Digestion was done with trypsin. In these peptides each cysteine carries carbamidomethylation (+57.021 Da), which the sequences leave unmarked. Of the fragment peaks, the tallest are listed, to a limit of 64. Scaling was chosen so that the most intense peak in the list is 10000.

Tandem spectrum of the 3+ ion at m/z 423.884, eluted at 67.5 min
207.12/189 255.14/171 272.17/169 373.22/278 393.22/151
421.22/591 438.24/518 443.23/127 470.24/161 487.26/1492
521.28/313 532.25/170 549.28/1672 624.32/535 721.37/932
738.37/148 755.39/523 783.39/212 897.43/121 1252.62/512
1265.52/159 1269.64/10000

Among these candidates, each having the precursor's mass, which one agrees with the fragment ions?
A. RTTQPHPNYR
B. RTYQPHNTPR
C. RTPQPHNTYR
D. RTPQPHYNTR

B = RTYQPHNTPR. For the b and y ions, the match counts are 4 for A, 9 for B, 0 for C and 0 for D.

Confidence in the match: firm
Fragment ions:
mz,ion
272.17,y2 +PR
373.22,y3 +T
487.26,y4 +N
624.32,y5 +H
721.37,y6 +P
421.22,b3 +RTY
549.28,b4 +Q
783.39,b6 +PH
897.43,b7 +N
255.14,y2-NH3
470.24,y4-NH3
532.25,b4-NH3
393.22,a3
521.28,a4
755.39,a6
1269.64,prec